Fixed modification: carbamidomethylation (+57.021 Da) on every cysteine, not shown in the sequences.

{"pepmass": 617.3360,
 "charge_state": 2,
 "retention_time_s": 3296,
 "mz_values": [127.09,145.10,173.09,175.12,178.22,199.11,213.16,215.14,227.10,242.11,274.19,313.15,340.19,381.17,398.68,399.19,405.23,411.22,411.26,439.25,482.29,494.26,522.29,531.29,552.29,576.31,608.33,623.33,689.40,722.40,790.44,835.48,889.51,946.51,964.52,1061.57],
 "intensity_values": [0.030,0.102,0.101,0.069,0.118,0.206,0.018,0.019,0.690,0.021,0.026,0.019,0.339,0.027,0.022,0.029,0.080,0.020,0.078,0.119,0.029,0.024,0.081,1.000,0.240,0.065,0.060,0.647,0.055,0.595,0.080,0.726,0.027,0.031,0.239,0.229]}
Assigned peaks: [(145.10, "a2"), (173.09, "b2"), (175.12, "y1"), (199.11, "internal TP"), (213.16, "internal LV"), (227.10, "internal PE"), (274.19, "y2"), (340.19, "internal PEL"), (381.17, "b4-18"), (399.19, "b4"), (405.23, "y3"), (439.25, "internal PELV"), (494.26, "b5-18"), (522.29, "y9-18^2"), (531.29, "y9^2"), (552.29, "y4"), (608.33, "prec-18^2"), (623.33, "y5"), (722.40, "y6"), (835.48, "y7"), (946.51, "y8-18"), (964.52, "y8"), (1061.57, "y9")]
Best match: ATPELVAFMVR (confidence 0.99)
Mods: none | Elemental formula: C56H92N14O15S | Intensity explained: 91% | Protein: Riboflavin biosynthesis protein RibBA (ribAB, I7GAE8) | Protein positions: 41-51

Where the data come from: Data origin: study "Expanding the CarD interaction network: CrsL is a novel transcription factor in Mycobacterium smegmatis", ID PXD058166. The biological source of the sample is Mycolicibacterium smegmatis. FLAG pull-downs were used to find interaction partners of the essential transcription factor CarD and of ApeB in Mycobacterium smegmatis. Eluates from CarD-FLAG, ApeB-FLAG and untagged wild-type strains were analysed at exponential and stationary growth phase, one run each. Sample details: material: cells; genotype: wild type (untagged); time: stationary phase (24 h); medium: Middlebrook 7H9 with 0.2% glycerol and 0.05% Tween 80; extract: anti-FLAG immunoprecipitation eluate. Enzyme used for proteolysis: trypsin. Fragmentation by HCD; spectra measured on Orbitrap Fusion Lumos.